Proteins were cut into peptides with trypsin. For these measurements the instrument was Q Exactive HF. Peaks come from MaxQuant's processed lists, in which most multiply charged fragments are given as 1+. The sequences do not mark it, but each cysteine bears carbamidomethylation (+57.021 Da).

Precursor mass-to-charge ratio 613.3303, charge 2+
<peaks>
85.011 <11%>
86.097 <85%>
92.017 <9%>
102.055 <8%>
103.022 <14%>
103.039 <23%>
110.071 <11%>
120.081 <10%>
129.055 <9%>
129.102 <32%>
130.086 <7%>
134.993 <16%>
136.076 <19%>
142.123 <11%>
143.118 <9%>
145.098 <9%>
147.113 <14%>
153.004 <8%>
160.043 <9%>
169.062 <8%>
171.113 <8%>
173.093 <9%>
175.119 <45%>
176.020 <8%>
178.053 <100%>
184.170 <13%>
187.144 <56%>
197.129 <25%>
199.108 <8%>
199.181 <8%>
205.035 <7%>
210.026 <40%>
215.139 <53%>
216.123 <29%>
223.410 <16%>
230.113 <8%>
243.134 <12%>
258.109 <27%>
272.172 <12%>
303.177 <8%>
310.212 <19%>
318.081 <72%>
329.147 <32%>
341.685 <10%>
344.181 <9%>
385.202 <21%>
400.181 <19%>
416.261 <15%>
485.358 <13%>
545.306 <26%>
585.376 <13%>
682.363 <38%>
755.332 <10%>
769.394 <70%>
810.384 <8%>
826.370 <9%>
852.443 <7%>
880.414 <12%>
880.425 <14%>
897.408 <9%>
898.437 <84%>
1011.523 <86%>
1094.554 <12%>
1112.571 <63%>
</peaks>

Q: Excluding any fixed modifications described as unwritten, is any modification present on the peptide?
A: The answer is no.

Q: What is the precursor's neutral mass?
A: The neutral mass is 1224.646 Da, from (m/z − 1.00728) × 2.

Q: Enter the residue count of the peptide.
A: 10 residues.

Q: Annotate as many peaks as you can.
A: 175.119 y1 +R, 303.177 y2 +Q, 416.261 y3 +I, 545.306 y4 +E, 682.363 y5 +H, 341.685 y5^2, 769.394 y6 +S, 385.202 y6^2, 898.437 y7 +E, 1011.523 y8 +L, 1112.571 y9 +T, 215.139 b2 +IT, 880.425 y7-H2O, 1094.554 y9-H2O, 197.129 b2-H2O, 310.212 b3-H2O, 187.144 a2, 243.134 internal LE, 344.181 internal TLE, 86.097 imm. L/I, 102.055 imm. E, 110.071 imm. H

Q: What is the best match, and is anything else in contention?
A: ITLESHEIQR (very high, 99%)

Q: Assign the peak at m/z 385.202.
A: m/z 385.202 corresponds to y6^2, i.e. the last 6 residues (SHEIQR), charge 2+.

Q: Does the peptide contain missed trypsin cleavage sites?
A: Zero.

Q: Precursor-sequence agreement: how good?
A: -0.2 ppm, based on a calculated m/z of 613.3304.